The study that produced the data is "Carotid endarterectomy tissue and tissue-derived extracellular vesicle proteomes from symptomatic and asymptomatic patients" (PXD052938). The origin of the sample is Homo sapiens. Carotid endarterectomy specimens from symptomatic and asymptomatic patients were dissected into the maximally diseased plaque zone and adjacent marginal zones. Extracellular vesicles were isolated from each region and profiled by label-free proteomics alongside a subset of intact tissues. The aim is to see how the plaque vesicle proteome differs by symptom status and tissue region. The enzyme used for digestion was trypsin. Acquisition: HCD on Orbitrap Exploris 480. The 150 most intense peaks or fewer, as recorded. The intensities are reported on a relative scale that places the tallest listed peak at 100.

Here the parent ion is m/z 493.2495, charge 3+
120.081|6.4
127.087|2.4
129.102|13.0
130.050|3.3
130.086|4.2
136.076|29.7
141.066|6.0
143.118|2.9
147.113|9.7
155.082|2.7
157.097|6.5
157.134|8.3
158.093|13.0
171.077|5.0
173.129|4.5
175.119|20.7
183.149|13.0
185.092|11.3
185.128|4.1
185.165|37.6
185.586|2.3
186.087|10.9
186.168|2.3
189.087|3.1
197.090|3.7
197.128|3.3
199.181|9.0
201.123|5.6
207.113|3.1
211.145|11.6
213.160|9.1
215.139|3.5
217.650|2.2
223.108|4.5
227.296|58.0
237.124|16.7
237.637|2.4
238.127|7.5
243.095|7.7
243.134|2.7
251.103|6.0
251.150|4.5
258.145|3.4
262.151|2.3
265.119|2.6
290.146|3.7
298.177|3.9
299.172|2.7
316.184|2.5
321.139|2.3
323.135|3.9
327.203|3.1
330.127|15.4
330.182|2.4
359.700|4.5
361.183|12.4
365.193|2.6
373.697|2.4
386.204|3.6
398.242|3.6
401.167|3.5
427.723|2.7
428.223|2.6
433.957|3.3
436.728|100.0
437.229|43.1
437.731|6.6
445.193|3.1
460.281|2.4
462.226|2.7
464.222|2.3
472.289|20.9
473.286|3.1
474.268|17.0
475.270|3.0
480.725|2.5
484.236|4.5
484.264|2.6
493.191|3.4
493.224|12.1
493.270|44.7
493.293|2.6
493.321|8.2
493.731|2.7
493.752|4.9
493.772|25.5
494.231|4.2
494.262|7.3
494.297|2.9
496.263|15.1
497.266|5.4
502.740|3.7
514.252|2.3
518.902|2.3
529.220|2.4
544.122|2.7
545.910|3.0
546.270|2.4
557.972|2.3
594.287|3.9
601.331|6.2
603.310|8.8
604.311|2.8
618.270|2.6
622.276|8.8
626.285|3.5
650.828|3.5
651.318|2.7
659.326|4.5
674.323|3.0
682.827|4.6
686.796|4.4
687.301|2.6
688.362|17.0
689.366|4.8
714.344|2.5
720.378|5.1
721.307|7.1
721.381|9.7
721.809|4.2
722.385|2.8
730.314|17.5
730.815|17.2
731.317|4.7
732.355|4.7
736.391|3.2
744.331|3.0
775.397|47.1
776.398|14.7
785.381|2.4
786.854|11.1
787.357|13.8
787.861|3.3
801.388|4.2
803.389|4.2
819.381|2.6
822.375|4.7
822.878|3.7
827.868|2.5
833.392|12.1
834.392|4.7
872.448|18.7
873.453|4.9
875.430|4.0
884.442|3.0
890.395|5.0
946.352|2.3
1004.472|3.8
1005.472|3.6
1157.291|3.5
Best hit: LLRM(+15.99)ESEELADR
Certainty: very likely
Mods: oxidation on M4 | Molecular formula: C60H104N18O23S | Monoisotopic mass: 1476.7242 Da | Precursor error: +1.6 ppm | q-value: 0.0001 | Protein: Ectonucleoside triphosphate diphosphohydrolase 1 (ENTPD1, P49961) | Species: Homo sapiens | Neutral mass: 1476.727 Da
Peak assignments:
ion	m/z
y1 +R	175.12
y2 +D	290.15
y3 +A	361.18
y4 +L	474.27
y4(2+)	237.64
y5 +E	603.31
y6 +E	732.36
y7 +S	819.38
y10(2+) +RM(+15.99)E	626.29
y11(2+) +L	682.83
b5(2+)	330.18
b6(2+) +S	373.70
b7 +E	875.43
b8 +E	1004.47
b8(2+)	502.74
y1-NH3	158.09
y6-H2O	714.34
y10-CH4SO(2+)	594.29
y11-CH4SO(2+)	650.83
a2	199.18
y4 M+1	475.27
y5 M+1	604.31
b8 M+1	1005.47
Probable second peptide in the scan: LPSSEPLSR/2 at m/z 493.27, with b2 211.15, y2 262.15, b3 298.18, y4 472.29, b5 514.25, y5 601.33, y6 688.36, y7 775.40, y8 872.45